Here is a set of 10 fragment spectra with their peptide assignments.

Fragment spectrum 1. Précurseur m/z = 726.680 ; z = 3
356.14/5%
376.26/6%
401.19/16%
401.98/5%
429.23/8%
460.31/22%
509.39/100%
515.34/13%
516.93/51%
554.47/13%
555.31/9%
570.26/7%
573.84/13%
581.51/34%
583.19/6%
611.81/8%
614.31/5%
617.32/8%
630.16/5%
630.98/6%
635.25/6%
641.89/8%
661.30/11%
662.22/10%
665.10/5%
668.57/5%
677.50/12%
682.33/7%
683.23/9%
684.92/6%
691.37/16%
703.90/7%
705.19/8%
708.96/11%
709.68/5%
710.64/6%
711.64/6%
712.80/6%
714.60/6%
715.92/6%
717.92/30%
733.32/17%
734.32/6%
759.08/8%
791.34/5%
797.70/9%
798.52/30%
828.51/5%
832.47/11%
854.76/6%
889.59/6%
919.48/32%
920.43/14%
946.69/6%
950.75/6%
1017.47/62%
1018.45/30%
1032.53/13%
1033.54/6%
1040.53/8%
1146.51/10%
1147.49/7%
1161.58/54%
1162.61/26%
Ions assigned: 401.19 -> y3, 515.34 -> y4, 791.34 -> y6, 1017.47 -> y8, 509.39 -> y8 2+, 1146.51 -> y9, 573.84 -> y9 2+, 570.26 -> b3, 733.32 -> b4, 919.48 -> b5, 1032.53 -> b6, 516.93 -> b6 2+, 1161.58 -> b7, 581.51 -> b7 2+, 759.08 -> b10 2+, 832.47 -> b11 2+, 889.59 -> b12 2+, 734.32 -> b4 iso1, 1018.45 -> y8 iso1, 1033.54 -> b6 iso1, 1147.49 -> y9 iso1, 1162.61 -> b7 iso1
Leading candidate: [TMT6plex]-NPEYWLEPEEFNPER
Confidence: firm
Close rivals: n/a

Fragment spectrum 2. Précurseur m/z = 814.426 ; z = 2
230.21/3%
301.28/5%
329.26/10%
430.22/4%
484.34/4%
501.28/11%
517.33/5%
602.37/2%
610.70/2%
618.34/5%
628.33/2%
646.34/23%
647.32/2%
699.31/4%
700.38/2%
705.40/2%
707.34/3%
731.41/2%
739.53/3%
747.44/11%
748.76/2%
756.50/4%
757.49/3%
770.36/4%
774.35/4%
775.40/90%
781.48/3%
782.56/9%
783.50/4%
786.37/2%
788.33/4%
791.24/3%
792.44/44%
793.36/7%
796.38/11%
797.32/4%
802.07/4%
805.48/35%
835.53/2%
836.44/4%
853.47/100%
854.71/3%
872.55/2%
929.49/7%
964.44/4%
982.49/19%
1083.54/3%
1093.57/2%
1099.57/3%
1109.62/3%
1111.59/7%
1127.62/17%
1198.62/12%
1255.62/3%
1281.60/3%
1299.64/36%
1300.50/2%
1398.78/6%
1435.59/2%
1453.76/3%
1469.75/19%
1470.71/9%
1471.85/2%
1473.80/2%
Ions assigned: 501.28 -> y4, 602.37 -> y5, 699.31 -> y6, 756.50 -> y7, 853.47 -> y8, 982.49 -> y9, 1111.59 -> y10, 1198.62 -> y11, 1299.64 -> y12, 329.26 -> b1, 430.22 -> b2, 517.33 -> b3, 646.34 -> b4, 775.40 -> b5, 872.55 -> b6, 929.49 -> b7, 1127.62 -> b9, 1453.76 -> b12, 484.34 -> y4-NH3, 835.53 -> y8-H2O, 836.44 -> y8-NH3, 964.44 -> y9-H2O, 1093.57 -> y10-H2O, 1281.60 -> y12-H2O, 628.33 -> b4-H2O, 1109.62 -> b9-H2O, 301.28 -> a1, 618.34 -> a4, 747.44 -> a5, 1099.57 -> a9, 805.48 -> prec-H2O 2+, 647.32 -> b4 iso1, 700.38 -> y6 iso1, 1300.50 -> y12 iso1
Leading candidate: [TMT6plex]-VTSEEPGPTPQTR
Confidence: firm
Close rivals: n/a

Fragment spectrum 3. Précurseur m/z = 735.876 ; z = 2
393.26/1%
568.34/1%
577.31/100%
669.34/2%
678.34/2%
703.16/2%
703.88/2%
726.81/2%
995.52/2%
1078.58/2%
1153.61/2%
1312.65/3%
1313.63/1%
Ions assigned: 393.26 -> b1, 1153.61 -> b7, 577.31 -> b7 2+, 669.34 -> b9 2+, 726.81 -> prec-H2O 2+
Leading candidate: [TMT6plex]-YSGGK[TMT6plex]SDPSD
Confidence: good
Close rivals: n/a

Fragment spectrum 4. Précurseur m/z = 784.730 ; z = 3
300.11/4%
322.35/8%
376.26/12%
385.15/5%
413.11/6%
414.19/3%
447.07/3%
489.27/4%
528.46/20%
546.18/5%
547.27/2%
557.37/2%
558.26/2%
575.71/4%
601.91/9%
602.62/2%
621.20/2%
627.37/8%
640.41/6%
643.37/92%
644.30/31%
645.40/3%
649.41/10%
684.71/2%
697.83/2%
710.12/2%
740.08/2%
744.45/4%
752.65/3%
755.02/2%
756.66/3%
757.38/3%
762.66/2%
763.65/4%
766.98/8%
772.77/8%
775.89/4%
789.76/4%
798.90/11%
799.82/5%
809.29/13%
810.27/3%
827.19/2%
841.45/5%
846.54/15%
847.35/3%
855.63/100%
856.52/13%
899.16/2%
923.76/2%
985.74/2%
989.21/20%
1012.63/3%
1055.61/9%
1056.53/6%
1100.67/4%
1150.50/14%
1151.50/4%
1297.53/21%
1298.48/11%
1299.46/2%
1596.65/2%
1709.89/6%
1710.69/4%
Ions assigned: 376.26 -> y1, 489.27 -> y2, 643.37 -> y4, 322.35 -> y4 2+, 1055.61 -> y8, 528.46 -> y8 2+, 601.91 -> y9 2+, 621.20 -> b4, 809.29 -> b6, 1150.50 -> b9, 575.71 -> b9 2+, 1297.53 -> b10, 649.41 -> b10 2+, 1596.65 -> b13, 798.90 -> b13 2+, 855.63 -> b14 2+, 989.21 -> b17 2+, 640.41 -> b10-H2O 2+, 789.76 -> b13-H2O 2+, 846.54 -> b14-H2O 2+, 644.30 -> y4 iso1, 810.27 -> b6 iso1, 1056.53 -> y8 iso1, 1151.50 -> b9 iso1, 1298.48 -> b10 iso1
Leading candidate: [TMT6plex]-SC[Carbamidomethyl]GSSTPDEFPSDIPGIK[TMT6plex]
Confidence: firm
Close rivals: n/a

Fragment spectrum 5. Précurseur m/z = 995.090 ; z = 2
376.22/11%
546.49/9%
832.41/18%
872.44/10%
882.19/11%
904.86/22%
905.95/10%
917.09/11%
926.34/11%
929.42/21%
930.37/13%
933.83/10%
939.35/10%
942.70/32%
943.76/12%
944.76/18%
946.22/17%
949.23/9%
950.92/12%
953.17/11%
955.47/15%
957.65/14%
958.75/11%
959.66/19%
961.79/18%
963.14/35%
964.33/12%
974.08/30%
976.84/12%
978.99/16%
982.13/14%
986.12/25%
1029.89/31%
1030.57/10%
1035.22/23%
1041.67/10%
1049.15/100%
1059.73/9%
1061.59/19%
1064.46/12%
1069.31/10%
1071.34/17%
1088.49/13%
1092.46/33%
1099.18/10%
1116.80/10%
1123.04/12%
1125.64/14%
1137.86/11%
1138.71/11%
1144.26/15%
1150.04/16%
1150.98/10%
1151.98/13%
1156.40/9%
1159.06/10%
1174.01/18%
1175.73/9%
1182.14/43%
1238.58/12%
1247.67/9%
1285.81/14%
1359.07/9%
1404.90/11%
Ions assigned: 376.22 -> y1, 1285.81 -> y10, 1059.73 -> b7, 1116.80 -> b8, 1041.67 -> b7-H2O or y8-NH3, 986.12 -> prec-H2O 2+
Leading candidate: [TMT6plex]-LFVDINQGLEVVGK[TMT6plex]
Confidence: good
Close rivals: n/a

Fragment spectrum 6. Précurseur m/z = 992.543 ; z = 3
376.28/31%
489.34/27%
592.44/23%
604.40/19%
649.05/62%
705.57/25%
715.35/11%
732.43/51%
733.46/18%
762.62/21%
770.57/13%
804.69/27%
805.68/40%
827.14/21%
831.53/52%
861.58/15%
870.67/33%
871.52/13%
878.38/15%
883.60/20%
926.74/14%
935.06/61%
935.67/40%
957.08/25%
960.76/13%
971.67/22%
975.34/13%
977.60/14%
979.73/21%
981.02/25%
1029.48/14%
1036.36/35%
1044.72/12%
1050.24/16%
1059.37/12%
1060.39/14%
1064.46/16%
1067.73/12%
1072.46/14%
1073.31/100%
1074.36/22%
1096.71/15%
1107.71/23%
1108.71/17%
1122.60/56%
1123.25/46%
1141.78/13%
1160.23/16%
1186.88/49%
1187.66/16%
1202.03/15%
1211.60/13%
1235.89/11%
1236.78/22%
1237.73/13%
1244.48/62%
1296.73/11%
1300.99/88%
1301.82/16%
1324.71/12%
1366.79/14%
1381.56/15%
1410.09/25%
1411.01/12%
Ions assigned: 376.28 -> y1, 489.34 -> y2, 604.40 -> y3, 732.43 -> y4, 831.53 -> y5, 1107.71 -> y7, 1236.78 -> y8, 878.38 -> y21 3+, 592.44 -> b9 2+, 1296.73 -> b10, 649.05 -> b10 2+, 705.57 -> b11 2+, 762.62 -> b12 2+, 805.68 -> b13 2+, 870.67 -> b14 2+, 935.06 -> b15 2+, 1073.31 -> b17 2+, 1122.60 -> b18 2+, 1186.88 -> b19 2+, 1244.48 -> b20 2+, 1300.99 -> b21 2+, 977.60 -> y6-NH3, 861.58 -> b14-H2O 2+, 733.46 -> y4 iso1, 1108.71 -> y7 iso1, 1237.73 -> y8 iso1
Leading candidate: [TMT6plex]-NFVASHIANILNSEELYVQDLK[TMT6plex]
Confidence: firm
Close rivals: n/a

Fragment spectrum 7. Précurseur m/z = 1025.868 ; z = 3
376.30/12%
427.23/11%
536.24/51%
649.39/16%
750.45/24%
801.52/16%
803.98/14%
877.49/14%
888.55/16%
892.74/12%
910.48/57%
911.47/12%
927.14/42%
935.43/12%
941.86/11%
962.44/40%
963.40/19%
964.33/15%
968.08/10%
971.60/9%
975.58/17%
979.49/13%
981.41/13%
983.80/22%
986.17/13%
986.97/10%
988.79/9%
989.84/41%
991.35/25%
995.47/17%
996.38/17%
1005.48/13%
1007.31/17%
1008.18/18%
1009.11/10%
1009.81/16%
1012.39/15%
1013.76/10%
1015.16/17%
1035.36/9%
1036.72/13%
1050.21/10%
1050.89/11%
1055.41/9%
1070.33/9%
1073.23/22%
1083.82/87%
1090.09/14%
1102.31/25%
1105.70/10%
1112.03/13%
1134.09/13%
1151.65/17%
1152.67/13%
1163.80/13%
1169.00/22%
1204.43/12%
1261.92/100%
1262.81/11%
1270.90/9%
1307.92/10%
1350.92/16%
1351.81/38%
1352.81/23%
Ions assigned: 376.30 -> y1, 536.24 -> y2, 649.39 -> y3, 750.45 -> y4, 910.48 -> y5, 888.55 -> b6, 975.58 -> b7, 1351.81 -> b10, 877.49 -> b13 2+, 927.14 -> b14 2+, 962.44 -> b15 2+, 1083.82 -> b17 2+, 1163.80 -> b18 2+, 1270.90 -> b20 2+, 1350.92 -> b21 2+, 803.98 -> b12-H2O 2+, 1261.92 -> b20-H2O 2+, 911.47 -> y5 iso1, 1352.81 -> b10 iso1
Leading candidate: [TMT6plex]-FVELGLSNYVSWEVAEIC[Carbamidomethyl]TLC[Carbamidomethyl]K[TMT6plex]
Confidence: good
Close rivals: n/a

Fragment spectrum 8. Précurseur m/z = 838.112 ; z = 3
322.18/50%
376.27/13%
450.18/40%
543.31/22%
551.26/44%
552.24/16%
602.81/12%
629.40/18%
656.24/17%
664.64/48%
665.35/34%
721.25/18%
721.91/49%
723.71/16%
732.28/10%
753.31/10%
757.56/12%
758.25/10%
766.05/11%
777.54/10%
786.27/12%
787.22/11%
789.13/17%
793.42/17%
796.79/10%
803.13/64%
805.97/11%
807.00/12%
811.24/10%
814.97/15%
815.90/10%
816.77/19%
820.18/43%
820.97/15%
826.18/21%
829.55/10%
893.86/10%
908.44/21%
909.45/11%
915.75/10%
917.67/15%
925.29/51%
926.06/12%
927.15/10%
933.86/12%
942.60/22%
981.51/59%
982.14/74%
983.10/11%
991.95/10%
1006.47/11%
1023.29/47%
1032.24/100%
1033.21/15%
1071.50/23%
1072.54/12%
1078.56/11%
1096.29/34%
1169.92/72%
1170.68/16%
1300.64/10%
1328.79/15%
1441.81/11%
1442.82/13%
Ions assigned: 322.18 -> y2, 450.18 -> y3, 551.26 -> y4, 793.42 -> y6, 908.44 -> y7, 1071.50 -> y8, 786.27 -> y12 2+, 543.31 -> b3, 757.56 -> b5, 942.60 -> b7, 629.40 -> b9 2+, 1328.79 -> b10, 664.64 -> b10 2+, 1441.81 -> b11, 721.91 -> b11 2+, 803.13 -> b12 2+, 925.29 -> b14 2+, 981.51 -> b15 2+, 1032.24 -> b16 2+, 1096.29 -> b17 2+, 1169.92 -> b18 2+, 1023.29 -> b16-H2O 2+, 552.24 -> y4 iso1, 909.45 -> y7 iso1, 1072.54 -> y8 iso1, 1442.82 -> b11 iso1
Leading candidate: [TMT6plex]-TLVLTGQWEALYDEITQFR
Confidence: firm
Close rivals: n/a

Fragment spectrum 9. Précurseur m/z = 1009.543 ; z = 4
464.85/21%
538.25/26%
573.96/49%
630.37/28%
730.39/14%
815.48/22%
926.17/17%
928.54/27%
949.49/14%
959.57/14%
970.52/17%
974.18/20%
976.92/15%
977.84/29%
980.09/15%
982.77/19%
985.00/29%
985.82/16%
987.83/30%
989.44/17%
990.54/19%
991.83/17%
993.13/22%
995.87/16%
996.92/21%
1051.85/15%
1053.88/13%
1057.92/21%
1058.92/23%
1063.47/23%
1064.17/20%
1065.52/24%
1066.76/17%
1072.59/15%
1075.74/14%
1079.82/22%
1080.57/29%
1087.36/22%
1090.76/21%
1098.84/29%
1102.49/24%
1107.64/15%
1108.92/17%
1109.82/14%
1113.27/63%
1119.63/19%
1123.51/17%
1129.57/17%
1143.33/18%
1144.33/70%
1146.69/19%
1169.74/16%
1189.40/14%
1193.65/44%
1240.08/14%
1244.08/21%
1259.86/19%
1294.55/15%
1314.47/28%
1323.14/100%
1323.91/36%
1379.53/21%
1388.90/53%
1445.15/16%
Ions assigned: 730.39 -> y8, 1064.17 -> y18 2+, 1144.33 -> y19 2+, 1193.65 -> y20 2+, 1244.08 -> y21 2+, 1294.55 -> y22 2+, 1323.14 -> y23 2+, 1388.90 -> y24 2+, 1445.15 -> y25 2+, 987.83 -> y26 3+, 815.48 -> b7, 928.54 -> b8, 1075.74 -> b9, 1146.69 -> b10, 573.96 -> b10 2+, 1259.86 -> b11, 1107.64 -> b20 2+
Leading candidate: [TMT6plex]-GAVSSLALFALMGTTVC[Carbamidomethyl]SAFQHLGWIK[TMT6plex]PGLGSGSR
Confidence: good
Close rivals: n/a

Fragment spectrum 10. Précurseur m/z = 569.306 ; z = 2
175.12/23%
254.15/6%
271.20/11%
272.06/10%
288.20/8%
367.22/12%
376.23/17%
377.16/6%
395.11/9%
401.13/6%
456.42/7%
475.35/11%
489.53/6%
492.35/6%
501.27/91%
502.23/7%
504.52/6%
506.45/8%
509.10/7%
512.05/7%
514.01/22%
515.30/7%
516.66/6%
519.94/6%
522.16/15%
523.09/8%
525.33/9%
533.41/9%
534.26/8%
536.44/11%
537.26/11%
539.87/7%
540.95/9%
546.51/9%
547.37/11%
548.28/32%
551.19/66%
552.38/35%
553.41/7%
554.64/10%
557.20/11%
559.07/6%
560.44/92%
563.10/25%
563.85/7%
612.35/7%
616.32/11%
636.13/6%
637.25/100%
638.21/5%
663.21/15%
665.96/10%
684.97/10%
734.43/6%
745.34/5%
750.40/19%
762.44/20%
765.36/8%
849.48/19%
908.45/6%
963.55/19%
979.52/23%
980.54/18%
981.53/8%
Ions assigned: 175.12 -> y1, 501.27 -> y4, 616.32 -> y5, 745.34 -> y6, 522.16 -> b2, 637.25 -> b3, 750.40 -> b4, 849.48 -> b5, 963.55 -> b6, 271.20 -> y2-H2O, 560.44 -> prec-H2O 2+, 502.23 -> y4 iso1, 638.21 -> b3 iso1
Leading candidate: [TMT6plex]-YEDIVNR
Confidence: firm
Close rivals: n/a

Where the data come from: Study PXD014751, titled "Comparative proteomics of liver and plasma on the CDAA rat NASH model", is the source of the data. Organism of origin: Rattus norvegicus. Experimental condition: strain: Han Wistar (RjHan:WI); time: 12 weeks on diet; diet: CDAA and CSAA animals mixed in one TMT plex. Proteolysis was carried out with trypsin. The instrument in this experiment was Orbitrap Fusion Lumos; ions were fragmented by CID. Fragments were measured at unit resolution, so match them within 0.5 m/z.